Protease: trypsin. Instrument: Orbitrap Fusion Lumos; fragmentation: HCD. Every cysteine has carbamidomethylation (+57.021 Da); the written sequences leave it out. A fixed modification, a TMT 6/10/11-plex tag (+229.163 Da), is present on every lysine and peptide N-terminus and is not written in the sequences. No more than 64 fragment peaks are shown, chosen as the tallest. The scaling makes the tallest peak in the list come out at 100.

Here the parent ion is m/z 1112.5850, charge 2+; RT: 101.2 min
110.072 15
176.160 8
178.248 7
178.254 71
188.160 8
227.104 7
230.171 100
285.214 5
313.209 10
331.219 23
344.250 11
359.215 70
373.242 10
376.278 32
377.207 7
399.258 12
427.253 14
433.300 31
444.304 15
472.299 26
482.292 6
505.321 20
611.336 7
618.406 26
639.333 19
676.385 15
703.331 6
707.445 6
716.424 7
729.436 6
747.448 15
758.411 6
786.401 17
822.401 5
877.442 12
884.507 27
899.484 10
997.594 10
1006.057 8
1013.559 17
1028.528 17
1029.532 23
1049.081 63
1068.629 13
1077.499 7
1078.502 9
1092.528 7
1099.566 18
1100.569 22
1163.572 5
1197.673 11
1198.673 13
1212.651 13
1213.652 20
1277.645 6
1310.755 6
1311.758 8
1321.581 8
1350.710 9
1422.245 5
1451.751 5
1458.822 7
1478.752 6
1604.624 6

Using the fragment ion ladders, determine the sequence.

The uncharged mass of the precursor at m/z 1112.5850 (2+) is 2223.155 Da.

y series, C-terminal end first, starting from the mass of water plus a proton (19.018):
y1 376.278: +357.260 = K(+229.16)
y2 505.321: +129.043 = E
y3 618.406: +113.085 = L/I
y4 747.448: +129.042 = E
y5 884.507: +137.059 = H
y6 997.594: +113.087 = L/I
y7 1068.629: +71.035 = A
y8 1197.673: +129.044 = E
y9 1310.755: +113.082 = L/I
The whole peptide (MH+) lies 913.41 above the last y ion, matching an unassigned stretch

These steps get as far as (913.41 Da)LEALHELEK, leaving the gaps open. I and L are not distinguished.

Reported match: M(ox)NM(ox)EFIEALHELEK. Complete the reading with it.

The gap of 913.41 is (tmt)-M(ox)NM(ox)EF, calculated 913.388.
The peptide's calculated mass is 2223.132 Da.

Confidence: 90%
Explained peaks: 376.278 [y1], 505.321 [y2], 618.406 [y3], 747.448 [y4], 884.507 [y5], 997.594 [y6], 1068.629 [y7], 1197.673 [y8], 1310.755 [y9], 377.207 [b1], 729.436 [y4-H2O], 427.253 [b2-CH4SO], 703.331 [b4-CH4SO], 1092.528 [b7-CH4SO], 1163.572 [b8-CH4SO], 110.072 [imm(H)], 230.171 [cleaved tag], 1198.673 [y8+i], 1311.758 [y9+i]